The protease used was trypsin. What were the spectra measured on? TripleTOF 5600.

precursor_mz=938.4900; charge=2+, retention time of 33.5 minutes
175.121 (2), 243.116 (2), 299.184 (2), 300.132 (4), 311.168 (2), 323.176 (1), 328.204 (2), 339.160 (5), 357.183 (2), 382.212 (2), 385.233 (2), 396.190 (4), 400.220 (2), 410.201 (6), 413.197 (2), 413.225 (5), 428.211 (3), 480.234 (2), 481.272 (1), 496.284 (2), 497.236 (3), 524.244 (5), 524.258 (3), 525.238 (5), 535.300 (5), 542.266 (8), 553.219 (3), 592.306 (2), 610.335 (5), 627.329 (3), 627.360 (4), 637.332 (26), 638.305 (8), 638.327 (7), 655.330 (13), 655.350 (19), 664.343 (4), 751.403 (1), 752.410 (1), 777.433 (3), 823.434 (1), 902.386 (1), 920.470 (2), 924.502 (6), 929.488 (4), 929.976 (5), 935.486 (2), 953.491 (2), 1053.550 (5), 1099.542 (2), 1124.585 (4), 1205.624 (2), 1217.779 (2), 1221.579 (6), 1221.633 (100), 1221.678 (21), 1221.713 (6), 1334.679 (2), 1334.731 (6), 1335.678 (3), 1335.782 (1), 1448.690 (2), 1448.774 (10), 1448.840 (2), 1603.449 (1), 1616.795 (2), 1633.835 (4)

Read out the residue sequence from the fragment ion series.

The precursor ion (m/z 938.4900, charge 2+) has a neutral mass of 1874.965 Da.

We read the y series from the C-terminus, starting from water plus a proton (19.018):
y1 175.121: +156.103 = R
y ion 535.300: +360.179 = residues left unassigned
y ion 664.343: +129.043 = E
y ion 777.433: +113.090 = L/I
y ion 924.502: +147.069 = F
y ion 1053.550: +129.048 = E
y ion 1124.585: +71.035 = A
y ion 1221.633: +97.048 = P
y ion 1334.731: +113.098 = L/I
y ion 1448.774: +114.043 = N
y ion 1633.835: +185.061 = a gap that may be A + N, or G + Q (this step gives no order)
Difference between MH+ and the last y ion: 242.14 = a gap that may be E + L/I, or K + N (this step gives no order)

Beginning at a proton (1.007), read the b ions from the N-terminus:
b ion 357.183: +356.176 = residues left unassigned
b ion 428.211: +71.028 = A
b ion 542.266: +114.055 = N
b ion 655.350: +113.084 = L/I
b ion 752.410: +97.060 = P
b ion 823.434: +71.024 = A
b ion 1099.542: +276.108 = a gap that may be E + F (this step gives no order)

The complement of y 1633.835 lies 114.04 from b 357.183: possibly N, or G + G

Putting the steps together: <gap 242.14><gap 114.04>ANLPAEFLE<gap 360.179>R. This is not a full sequence. L is written for L/I.

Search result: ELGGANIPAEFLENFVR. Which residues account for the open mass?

EL accounts for the 242.14 gap (calc. 242.127).
GG accounts for the 114.04 gap (calc. 114.043).
NFV accounts for the 360.179 gap (calc. 360.180).
Whole peptide: calculated 1874.953 Da, measured 1874.965.

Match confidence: near certain
Peak assignments:
m/z 175.12: y1
m/z 300.13: int. GGAN
m/z 339.16: b4-H2O
m/z 357.18: b4
m/z 400.22: a5
m/z 410.20: b5-H2O
m/z 428.21: b5
m/z 524.24: b6-H2O
m/z 525.24: b6-NH3
m/z 535.30: y4
m/z 542.27: b6
m/z 637.33: b7-H2O
m/z 638.31: b7-NH3
m/z 655.35: b7
m/z 664.34: y5
m/z 751.40: y13-H2O 2+
m/z 752.41: b8
m/z 777.43: y6
m/z 823.43: b9
m/z 924.50: y7
m/z 929.49: precursor-H2O 2+
m/z 929.98: precursor-NH3 2+
m/z 1053.55: y8
m/z 1099.54: b11
m/z 1124.59: y9
m/z 1221.63: y10
m/z 1334.73: y11
m/z 1448.77: y12
m/z 1616.80: y15-NH3
m/z 1633.84: y15